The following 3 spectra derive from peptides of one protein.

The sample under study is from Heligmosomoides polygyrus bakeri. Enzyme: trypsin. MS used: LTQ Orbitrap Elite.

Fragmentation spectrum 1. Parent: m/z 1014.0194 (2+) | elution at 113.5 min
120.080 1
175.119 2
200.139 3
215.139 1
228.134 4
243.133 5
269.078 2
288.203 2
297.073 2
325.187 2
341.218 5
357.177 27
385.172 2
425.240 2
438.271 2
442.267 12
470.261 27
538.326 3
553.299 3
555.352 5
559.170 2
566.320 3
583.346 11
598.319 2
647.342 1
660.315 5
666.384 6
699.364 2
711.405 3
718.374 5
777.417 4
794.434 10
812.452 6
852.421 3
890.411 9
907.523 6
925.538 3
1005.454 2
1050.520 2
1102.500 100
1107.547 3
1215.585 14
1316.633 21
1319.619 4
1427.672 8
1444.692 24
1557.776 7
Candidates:
  LENLIQTIPDGDATEELR (confidence 0.99)
Fragment assignments: 175.12 is y(1), 200.14 is internal-NL-CO, 215.14 is a(2), 228.13 is internal-NL, 243.13 is b(2), 288.20 is y(2), 341.22 is internal-NLI, 357.18 is b(3), 442.27 is a(4), 470.26 is b(4), 555.35 is a(5), 566.32 is b(5)-NH3, 583.35 is b(5), 647.34 is y(5), 711.41 is b(6), 718.37 is y(6), 794.43 is b(7)-H2O, 812.45 is b(7), 907.52 is b(8)-H2O, 925.54 is b(8), 1005.45 is y(9), 1102.50 is y(10), 1215.59 is y(11), 1316.63 is y(12), 1427.67 is y(13)-NH3, 1444.69 is y(13), 1557.78 is y(14)

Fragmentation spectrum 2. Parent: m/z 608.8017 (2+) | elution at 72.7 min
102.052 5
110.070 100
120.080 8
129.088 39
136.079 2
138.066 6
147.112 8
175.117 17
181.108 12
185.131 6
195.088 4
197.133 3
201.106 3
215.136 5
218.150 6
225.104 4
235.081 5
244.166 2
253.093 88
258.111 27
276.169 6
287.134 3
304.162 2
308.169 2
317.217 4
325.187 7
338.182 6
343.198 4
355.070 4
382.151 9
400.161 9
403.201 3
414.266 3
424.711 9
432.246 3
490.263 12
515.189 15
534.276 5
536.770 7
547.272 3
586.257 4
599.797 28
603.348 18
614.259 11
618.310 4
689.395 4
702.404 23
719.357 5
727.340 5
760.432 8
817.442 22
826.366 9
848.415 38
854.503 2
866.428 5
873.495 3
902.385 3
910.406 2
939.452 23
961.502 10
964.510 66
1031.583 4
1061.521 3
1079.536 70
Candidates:
  HDFDVISVER (confidence 0.99)
Fragment assignments: 110.07 is imm. H, 120.08 is imm. F, 175.12 is y(1), 235.08 is b(2)-H2O, 253.09 is b(2), 287.13 is y(2)-NH3, 304.16 is y(2), 343.20 is y(6)-NH3++, 382.15 is b(3)-H2O, 400.16 is b(3), 490.26 is y(4), 515.19 is b(4), 599.80 is p-H2O++, 603.35 is y(5), 614.26 is b(5), 727.34 is b(6), 817.44 is y(7), 964.51 is y(8), 1061.52 is y(9)-H2O, 1079.54 is y(9)

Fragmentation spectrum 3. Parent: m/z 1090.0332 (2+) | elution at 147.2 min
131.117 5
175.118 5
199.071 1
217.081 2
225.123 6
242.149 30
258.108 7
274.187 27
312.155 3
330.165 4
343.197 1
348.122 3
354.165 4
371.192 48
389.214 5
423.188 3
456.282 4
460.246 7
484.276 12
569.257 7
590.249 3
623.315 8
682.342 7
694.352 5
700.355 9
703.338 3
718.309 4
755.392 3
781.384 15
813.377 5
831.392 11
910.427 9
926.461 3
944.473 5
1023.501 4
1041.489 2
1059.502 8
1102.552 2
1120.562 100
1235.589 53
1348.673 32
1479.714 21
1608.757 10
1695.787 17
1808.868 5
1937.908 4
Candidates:
  LQELSEMLDPLESAYADVR (confidence 0.99)
Fragment assignments: 175.12 is y(1), 199.07 is internal-SE-H2O, 217.08 is internal-SE, 225.12 is b(2)-NH3, 242.15 is b(2), 258.11 is internal-QE, 274.19 is y(2), 312.16 is internal-ELS-H2O, 330.17 is internal-ELS, 343.20 is a(3), 348.12 is internal-SEM, 354.17 is b(3)-NH3, 371.19 is b(3), 389.21 is y(3), 456.28 is a(4), 460.25 is y(4), 484.28 is b(4), 623.32 is y(5), 682.34 is b(6)-H2O, 694.35 is y(6), 700.36 is b(6), 781.38 is y(7), 813.38 is b(7)-H2O, 831.39 is b(7), 910.43 is y(8), 926.46 is b(8)-H2O, 944.47 is b(8), 1023.50 is y(9), 1041.49 is b(9)-H2O, 1059.50 is b(9), 1102.55 is y(10)-H2O, 1120.56 is y(10), 1235.59 is y(11), 1348.67 is y(12), 1479.71 is y(13), 1608.76 is y(14), 1695.79 is y(15), 1808.87 is y(16), 1937.91 is y(17)

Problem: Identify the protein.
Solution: KASH domain-containing protein (HPBE_LOCUS4197, A0A3P8AH06).